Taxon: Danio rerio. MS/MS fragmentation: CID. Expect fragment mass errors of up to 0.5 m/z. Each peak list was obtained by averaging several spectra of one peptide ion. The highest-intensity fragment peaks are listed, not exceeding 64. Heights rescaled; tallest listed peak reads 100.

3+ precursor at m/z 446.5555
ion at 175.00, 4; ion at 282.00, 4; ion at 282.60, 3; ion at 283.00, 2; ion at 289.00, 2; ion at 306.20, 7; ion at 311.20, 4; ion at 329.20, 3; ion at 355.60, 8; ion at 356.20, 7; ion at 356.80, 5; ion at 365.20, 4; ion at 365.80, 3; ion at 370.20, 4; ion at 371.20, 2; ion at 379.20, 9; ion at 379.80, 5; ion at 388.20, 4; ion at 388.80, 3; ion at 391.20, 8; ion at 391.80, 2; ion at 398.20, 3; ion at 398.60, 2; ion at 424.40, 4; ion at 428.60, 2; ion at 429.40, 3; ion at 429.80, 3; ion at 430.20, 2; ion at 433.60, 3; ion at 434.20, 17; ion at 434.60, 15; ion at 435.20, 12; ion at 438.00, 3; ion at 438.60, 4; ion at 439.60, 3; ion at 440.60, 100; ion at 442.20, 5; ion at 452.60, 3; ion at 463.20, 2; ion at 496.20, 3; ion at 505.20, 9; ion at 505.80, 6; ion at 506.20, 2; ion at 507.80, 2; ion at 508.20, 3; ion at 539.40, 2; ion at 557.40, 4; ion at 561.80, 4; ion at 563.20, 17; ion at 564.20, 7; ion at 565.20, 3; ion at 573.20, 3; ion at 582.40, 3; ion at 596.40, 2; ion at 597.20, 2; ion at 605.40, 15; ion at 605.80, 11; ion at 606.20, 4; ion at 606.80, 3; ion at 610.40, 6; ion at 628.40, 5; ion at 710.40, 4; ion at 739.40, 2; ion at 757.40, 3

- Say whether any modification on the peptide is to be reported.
  Modifications to report: none.

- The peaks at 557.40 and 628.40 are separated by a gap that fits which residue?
  Between the peaks lies a gap of 71.00, matching alanine (A), for which the residue mass is 71.04.

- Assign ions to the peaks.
  306.20: y2+, 434.20: y3+, 563.20: y4+, 710.40: y5+, 391.20: y6++, 505.20: y8++, 605.40: y10++, 329.20: b4+, 557.40: b6+, 628.40: b7+, 379.20: b8-H2O++, 440.60: prec-H2O+++, 564.20: y4+ isotope

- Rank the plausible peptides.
  #1 GASLLDAFEQMR (prob. 99%)